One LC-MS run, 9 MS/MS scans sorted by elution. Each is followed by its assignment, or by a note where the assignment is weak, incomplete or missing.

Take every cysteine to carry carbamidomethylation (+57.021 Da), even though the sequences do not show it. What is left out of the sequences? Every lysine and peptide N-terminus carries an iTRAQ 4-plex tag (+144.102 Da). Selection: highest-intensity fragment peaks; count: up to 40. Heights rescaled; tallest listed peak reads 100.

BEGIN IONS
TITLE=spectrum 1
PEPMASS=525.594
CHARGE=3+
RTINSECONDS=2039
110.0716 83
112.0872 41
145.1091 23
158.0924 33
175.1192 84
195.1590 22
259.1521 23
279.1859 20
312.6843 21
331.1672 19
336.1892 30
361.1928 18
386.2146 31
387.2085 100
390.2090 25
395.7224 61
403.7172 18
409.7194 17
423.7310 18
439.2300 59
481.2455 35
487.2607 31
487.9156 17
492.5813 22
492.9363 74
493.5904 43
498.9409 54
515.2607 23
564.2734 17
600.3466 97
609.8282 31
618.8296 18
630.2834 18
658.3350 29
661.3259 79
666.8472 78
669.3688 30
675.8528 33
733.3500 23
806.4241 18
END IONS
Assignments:
175.1192,y1
390.2090,y3
600.3466,y5
259.1521,b1
387.2085,b3
336.1892,b5²⁺
158.0924,y1-NH3
669.3688,y6-H3PO4
806.4241,y7-H3PO4
403.7172,y7-H3PO4²⁺
609.8282,y11-H3PO4²⁺
439.2300,b7-H3PO4²⁺
492.9363,parent-H3PO4³⁺
110.0716,imm. H
112.0872,imm. R-NH3
145.1091,whole tag
Suggested sequence: NAGQRHS(ph)PLSQR (prob. 0.99)
Modifications: phosphorylation on S7
Bonds covered: 6 of 11
Protein match: TANK-binding kinase 1-binding protein 1 (Tbkbp1, A2A9T0)

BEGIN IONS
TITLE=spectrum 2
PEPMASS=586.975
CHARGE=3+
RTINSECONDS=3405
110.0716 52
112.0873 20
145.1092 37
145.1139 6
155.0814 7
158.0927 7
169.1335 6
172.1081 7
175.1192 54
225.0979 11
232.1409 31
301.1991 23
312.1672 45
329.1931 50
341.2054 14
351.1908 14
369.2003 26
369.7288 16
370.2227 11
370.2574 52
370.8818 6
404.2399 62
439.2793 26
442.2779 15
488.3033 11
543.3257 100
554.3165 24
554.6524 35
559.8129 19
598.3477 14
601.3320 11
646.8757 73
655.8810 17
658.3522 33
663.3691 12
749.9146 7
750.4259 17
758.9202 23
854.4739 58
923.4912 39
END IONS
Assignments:
175.1192,y1
329.1931,y3
442.2779,y4
543.3257,y5
658.3522,y6
854.4739,y8
232.1409,b1
369.2003,b2
369.7288,b4²⁺
158.0927,y1-NH3
312.1672,y3-NH3
923.4912,y9-H3PO4
598.3477,y10-H3PO4²⁺
646.8757,y11-H3PO4²⁺
351.1908,b2-H2O
404.2399,b5-H3PO4²⁺
559.8129,b8-H3PO4²⁺
341.2054,a2
554.3165,parent-H3PO4³⁺
155.0814,int PG
370.2574,int PK
110.0716,imm. H
112.0873,imm. R-NH3
145.1092,whole tag
554.6524,parent-H3PO4³⁺ iso1
Suggested sequence: SHPKS(ph)PVDTLPGR (prob. 0.99)
Modifications: phosphorylation on S5
Bonds covered: 9 of 12
Protein match: Storkhead-box protein 2 (Stox2, Q499E5)

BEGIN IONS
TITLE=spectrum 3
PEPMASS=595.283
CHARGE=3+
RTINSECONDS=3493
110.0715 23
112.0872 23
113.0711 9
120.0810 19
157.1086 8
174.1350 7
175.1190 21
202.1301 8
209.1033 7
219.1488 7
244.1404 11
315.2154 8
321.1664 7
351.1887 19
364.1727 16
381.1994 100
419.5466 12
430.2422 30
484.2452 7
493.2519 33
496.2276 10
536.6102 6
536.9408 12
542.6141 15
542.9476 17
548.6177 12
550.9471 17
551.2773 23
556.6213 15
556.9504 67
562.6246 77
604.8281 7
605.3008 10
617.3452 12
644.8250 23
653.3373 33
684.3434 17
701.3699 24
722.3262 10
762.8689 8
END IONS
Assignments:
175.1190,y1
202.1301,b1
315.2154,b2
430.2422,b3
701.3699,b5
351.1887,b5²⁺
653.3373,b10²⁺
157.1086,y1-H2O
244.1404,y2-H3PO4
381.1994,y3-H3PO4
496.2276,y4-H3PO4
493.2519,y8-H3PO4²⁺
684.3434,b5-NH3
644.8250,b10-NH3²⁺
174.1350,a1
562.6246,parent-H3PO4³⁺
110.0715,imm. H
112.0872,imm. R-NH3
120.0810,imm. F
Suggested sequence: GLDRDFVSRDHS(ph)R (prob. 0.99)
Modifications: phosphorylation on S12
Bonds covered: 6 of 12
Protein match: Tight junction protein 2 (Tjp2, Q9Z0U1)

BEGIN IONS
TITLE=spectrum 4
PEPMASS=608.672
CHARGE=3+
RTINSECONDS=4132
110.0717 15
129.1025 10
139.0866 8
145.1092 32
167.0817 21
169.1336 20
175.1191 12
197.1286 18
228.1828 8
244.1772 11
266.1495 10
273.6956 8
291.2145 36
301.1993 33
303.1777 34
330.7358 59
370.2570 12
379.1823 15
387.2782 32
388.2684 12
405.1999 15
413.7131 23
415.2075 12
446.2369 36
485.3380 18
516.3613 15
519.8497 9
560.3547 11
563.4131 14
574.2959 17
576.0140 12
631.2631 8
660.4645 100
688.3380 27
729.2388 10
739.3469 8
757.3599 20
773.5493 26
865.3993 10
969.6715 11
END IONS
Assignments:
291.2145,y1
563.4131,y2
660.4645,y3
330.7358,y3²⁺
773.5493,y4
387.2782,y4²⁺
969.6715,y6
485.3380,y6²⁺
244.1772,b1
446.2369,b3
574.2959,b4
688.3380,b5
273.6956,y2-NH3²⁺
519.8497,y7-H3PO4²⁺
757.3599,b6-H3PO4
576.0140,parent-H3PO4³⁺
169.1336,int PV-CO
197.1286,int PV
370.2570,int PK
145.1092,whole tag
Suggested sequence: VSDQNS(ph)PVLPKK (prob. 0.99)
Modifications: phosphorylation on S6
Bonds covered: 9 of 11
Protein match: Ubiquitin carboxyl-terminal hydrolase 24 (Usp24, B1AY13)

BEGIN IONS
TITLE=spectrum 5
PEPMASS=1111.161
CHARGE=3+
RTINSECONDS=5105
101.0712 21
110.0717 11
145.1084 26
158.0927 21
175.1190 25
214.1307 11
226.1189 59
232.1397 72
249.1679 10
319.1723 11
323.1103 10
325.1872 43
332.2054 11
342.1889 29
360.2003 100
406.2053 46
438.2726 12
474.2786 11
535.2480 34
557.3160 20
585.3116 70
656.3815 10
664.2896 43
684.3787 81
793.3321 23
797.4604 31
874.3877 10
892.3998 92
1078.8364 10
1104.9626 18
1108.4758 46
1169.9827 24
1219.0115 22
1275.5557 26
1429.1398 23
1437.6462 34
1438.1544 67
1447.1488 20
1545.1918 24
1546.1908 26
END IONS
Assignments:
175.1190,y1
319.1723,y3
406.2053,y4
535.2480,y5
664.2896,y6
793.3321,y7
892.3998,y8
1108.4758,y10
232.1397,b1
360.2003,b2
585.3116,b4
684.3787,b5
797.4604,b6
158.0927,y1-NH3
214.1307,y2-H2O
874.3877,y8-H2O
1104.9626,y21-H3PO4²⁺
1219.0115,y23-H3PO4²⁺
1275.5557,y24-H3PO4²⁺
1437.6462,y27-H3PO4²⁺
342.1889,b2-H2O
332.2054,a2
557.3160,a4
656.3815,a5
226.1189,int QP
325.1872,int PQV
438.2726,int PQVL
101.0712,imm. Q
145.1084,whole tag
1438.1544,y27-H3PO4²⁺ iso1
Suggested sequence: SQPQVLVEQS(ph)QSASGRDSDTDVEEESSGR (prob. 0.30); else SQPQVLVEQSQSASGRDS(ph)DTDVEEESSGR (prob. 0.25); else SQPQVLVEQSQS(ph)ASGRDSDTDVEEESSGR (prob. 0.20); else SQPQVLVEQSQSAS(ph)GRDSDTDVEEESSGR (prob. 0.20)
These differ only in where the modification sits.
Protein match: Mediator of DNA damage checkpoint protein 1 (Mdc1, Q5PSV9)

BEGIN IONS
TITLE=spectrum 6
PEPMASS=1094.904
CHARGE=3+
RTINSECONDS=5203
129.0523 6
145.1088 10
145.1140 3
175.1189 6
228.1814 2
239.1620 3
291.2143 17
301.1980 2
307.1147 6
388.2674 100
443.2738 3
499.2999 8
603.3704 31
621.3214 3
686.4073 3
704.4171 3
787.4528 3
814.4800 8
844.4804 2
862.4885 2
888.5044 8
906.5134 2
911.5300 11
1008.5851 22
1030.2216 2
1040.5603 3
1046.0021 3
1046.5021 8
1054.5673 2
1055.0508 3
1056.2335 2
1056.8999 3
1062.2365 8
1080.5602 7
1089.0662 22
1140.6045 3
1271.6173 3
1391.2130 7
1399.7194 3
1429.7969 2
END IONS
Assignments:
291.2143,y1
388.2674,y2
814.4800,y6
911.5300,y7
1008.5851,y8
603.3704,b3
704.4171,b4
906.5134,b6
499.2999,y3-H2O
686.4073,b4-H2O
787.4528,b5-H2O
888.5044,b6-H2O
1089.0662,b19-H3PO4²⁺
1062.2365,parent-H3PO4³⁺
621.3214,int PPPLSE
145.1088,whole tag
Suggested sequence: KADTTTPTTSAITASRSES(ph)PPPLSEPK (prob. 0.75)

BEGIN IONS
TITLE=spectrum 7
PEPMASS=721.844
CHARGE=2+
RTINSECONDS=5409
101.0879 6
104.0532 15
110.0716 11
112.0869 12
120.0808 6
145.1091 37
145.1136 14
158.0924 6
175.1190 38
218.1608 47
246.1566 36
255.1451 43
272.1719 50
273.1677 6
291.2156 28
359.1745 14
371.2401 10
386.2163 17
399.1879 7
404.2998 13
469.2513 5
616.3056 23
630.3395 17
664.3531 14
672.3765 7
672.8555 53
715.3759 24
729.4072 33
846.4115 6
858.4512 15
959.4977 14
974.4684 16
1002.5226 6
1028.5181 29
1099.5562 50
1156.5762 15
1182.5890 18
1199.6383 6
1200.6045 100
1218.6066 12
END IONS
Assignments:
175.1190,y1
272.1719,y2
371.2401,y3
630.3395,y5
729.4072,y6
858.4512,y7
959.4977,y8
246.1566,b1
158.0924,y1-NH3
255.1451,y2-NH3
1028.5181,y9-H3PO4
1099.5562,y10-H3PO4
386.2163,b3-H3PO4
616.3056,b5-H3PO4
715.3759,b6-H3PO4
846.4115,b7-H3PO4
974.4684,b8-H3PO4
218.1608,a1
672.8555,parent-H3PO4²⁺
359.1745,int VMQ
104.0532,imm. M
112.0869,imm. R-NH3
145.1091,whole tag
Suggested sequence: TAS(ph)TEVMQVPR (prob. 0.99)
Modifications: phosphorylation on S3
Bonds covered: 8 of 10
Protein match: Armadillo repeat-containing X-linked protein 2 (Armcx2, Q6A058)

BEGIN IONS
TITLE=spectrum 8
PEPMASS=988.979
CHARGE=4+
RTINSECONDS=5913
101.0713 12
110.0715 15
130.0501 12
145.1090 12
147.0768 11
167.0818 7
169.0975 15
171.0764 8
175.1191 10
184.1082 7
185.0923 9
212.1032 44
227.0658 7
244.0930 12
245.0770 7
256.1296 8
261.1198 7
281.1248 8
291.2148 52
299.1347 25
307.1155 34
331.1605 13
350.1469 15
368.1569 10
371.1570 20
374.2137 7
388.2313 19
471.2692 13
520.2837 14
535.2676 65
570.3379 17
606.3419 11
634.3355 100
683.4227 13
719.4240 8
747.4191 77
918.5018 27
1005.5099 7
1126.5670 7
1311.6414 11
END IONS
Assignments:
291.2148,y1
520.2837,y3
918.5018,y7
388.2313,b3
535.2676,b4
634.3355,b5
747.4191,b6
1005.5099,y17-H3PO4²⁺
1126.5670,y19-H3PO4²⁺
1311.6414,y23-H3PO4²⁺
471.2692,b4-CH4SO
570.3379,b5-CH4SO
683.4227,b6-CH4SO
606.3419,a5
719.4240,a6
167.0818,int PS-H2O
184.1082,int PN-CO
185.0923,int PS
212.1032,int PN
256.1296,int PSA
281.1248,int PNS-H2O
299.1347,int PNS
331.1605,int QTT
371.1570,int PSAD
101.0713,imm. Q
110.0715,imm. H
145.1090,whole tag
Suggested sequence: GSVM(ox)VLPNSSTPSADLEAQQTTHREAS(ph)PSTLNDK (prob. 0.70); else GSVM(ox)VLPNSSTPSADLEAQQT(ph)THREASPSTLNDK (prob. 0.05); else GSVM(ox)VLPNSSTPSADLEAQQTT(ph)HREASPSTLNDK (prob. 0.05)
These differ only in where the modification sits.
Protein match: Ataxin-1 (Atxn1, P54254)

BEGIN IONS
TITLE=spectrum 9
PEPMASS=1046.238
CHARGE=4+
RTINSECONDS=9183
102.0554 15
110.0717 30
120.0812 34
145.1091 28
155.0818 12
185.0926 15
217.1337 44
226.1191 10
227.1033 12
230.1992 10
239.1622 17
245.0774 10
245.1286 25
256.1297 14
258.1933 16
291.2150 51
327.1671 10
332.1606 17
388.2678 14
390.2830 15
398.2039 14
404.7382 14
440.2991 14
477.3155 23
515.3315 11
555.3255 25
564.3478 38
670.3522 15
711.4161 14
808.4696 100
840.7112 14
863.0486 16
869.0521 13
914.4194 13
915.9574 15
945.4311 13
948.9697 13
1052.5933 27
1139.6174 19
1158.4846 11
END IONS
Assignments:
291.2150,y1
390.2830,y2
477.3155,y3
239.1622,y3²⁺
564.3478,y4
711.4161,y5
808.4696,y6
404.7382,y6²⁺
1052.5933,y8
1139.6174,y9
258.1933,b1
440.2991,b3-H3PO4
555.3255,b4-H3PO4
670.3522,b5-H3PO4
914.4194,b7-H3PO4
1158.4846,b9-H3PO4
230.1992,a1
185.0926,int SP
217.1337,int PF-CO
245.0774,int DE
245.1286,int PF
332.1606,int SPF
102.0554,imm. E
110.0717,imm. H
120.0812,imm. F
145.1091,whole tag
Suggested sequence: ILS(ph)DDEDEDEEDAFKGSHTNSINISPFPFSSVK (prob. 0.90)
Modifications: phosphorylation on S3
Bonds covered: 9 of 32
Protein match: DNA excision repair protein ERCC-6-like (Ercc6l, Q8BHK9)

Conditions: This one is from Mus musculus. Conditions of this sample: material: primary astrocytes; extract: singly phosphorylated peptides; fraction: 2. The digest was prepared with trypsin. Instrument = Q Exactive.